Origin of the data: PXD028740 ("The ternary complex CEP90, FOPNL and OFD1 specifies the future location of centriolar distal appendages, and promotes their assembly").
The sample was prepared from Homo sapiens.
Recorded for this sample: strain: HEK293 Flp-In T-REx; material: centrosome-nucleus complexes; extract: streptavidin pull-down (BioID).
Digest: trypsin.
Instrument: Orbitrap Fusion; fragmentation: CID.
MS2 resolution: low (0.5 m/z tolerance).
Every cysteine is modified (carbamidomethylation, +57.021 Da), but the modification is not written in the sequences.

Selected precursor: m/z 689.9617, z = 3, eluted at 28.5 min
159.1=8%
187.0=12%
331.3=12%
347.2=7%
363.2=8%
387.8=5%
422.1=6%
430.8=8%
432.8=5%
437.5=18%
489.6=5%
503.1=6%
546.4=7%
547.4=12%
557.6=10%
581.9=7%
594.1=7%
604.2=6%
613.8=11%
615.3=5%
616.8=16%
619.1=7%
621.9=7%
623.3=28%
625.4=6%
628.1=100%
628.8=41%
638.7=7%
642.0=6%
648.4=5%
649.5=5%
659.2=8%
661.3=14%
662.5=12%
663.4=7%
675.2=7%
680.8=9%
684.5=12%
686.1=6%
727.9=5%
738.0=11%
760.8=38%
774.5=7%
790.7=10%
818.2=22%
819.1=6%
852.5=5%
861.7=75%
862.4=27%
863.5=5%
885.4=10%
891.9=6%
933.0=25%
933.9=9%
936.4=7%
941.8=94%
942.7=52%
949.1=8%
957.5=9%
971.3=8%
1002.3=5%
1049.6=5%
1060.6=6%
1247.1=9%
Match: SVCSDCNGEGEVINEKDR
ID confidence: 99%
Alternatives: -
PTMs: only the fixed ones
Precursor error: -0.0 ppm
Explained intensity: 51%
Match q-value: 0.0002
Source protein: DnaJ homolog subfamily A member 2 (DNAJA2, O60884)
Taxon: Homo sapiens
Residues whose order the peaks leave open: S1-V2, G8-G10, E15-R18
Peaks accounted for: 547.4 is y4; 661.3 is y5; 331.3 is y5 2+; 774.5 is y6; 387.8 is y6 2+; 437.5 is y7 2+; 1002.3 is y8; 623.3 is y11 2+; 680.8 is y12 2+; 760.8 is y13 2+; 818.2 is y14 2+; 861.7 is y15 2+; 941.8 is y16 2+; 628.1 is y16 3+; 187.0 is b2; 347.2 is b3; 638.7 is b12-H2O 2+; 159.1 is a2